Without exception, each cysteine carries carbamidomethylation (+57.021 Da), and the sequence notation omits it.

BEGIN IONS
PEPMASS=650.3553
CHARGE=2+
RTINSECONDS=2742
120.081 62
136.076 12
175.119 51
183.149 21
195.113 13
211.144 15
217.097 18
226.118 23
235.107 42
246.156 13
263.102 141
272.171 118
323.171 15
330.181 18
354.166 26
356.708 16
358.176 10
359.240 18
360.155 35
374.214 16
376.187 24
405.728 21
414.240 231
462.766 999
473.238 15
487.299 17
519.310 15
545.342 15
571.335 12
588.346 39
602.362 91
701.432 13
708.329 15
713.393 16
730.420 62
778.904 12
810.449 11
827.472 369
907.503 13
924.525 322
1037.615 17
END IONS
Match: FDLPPQGSVLAR
How sure: high, 99%
Mods: none
Chemical formula: C59H94N16O17
Share of listed intensity explained: 88%
Bonds covered: 9 of 11
Source protein: Pleckstrin homology domain-containing family G member 5 (PLEKHG5, O94827)
Taxon: Homo sapiens
Order not fixed by the main ion series: F1-D2, S8-V9
What each peak is: 120.08 (F immonium); 175.12 (y_1); 183.15 (int(LP-CO)); 195.11 (int(PP)); 211.14 (int(LP)); 226.12 (int(PQ)); 235.11 (a_2); 246.16 (y_2); 263.10 (b_2); 323.17 (int(PPQ)); 356.71 (y_7-H2O++); 358.18 (b_3-H2O); 359.24 (y_3); 376.19 (b_3); 405.73 (y_8-NH3++); 414.24 (y_8++); 462.77 (y_9++); 473.24 (b_4); 519.31 (y_10++); 545.34 (y_5); 602.36 (y_6); 713.39 (y_7-NH3); 730.42 (y_7); 810.45 (y_8-NH3); 827.47 (y_8); 907.50 (y_9-NH3); 924.53 (y_9); 1037.62 (y_10)

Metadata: Sample species: Homo sapiens. The protease used was trypsin. Method used for fragmentation: HCD.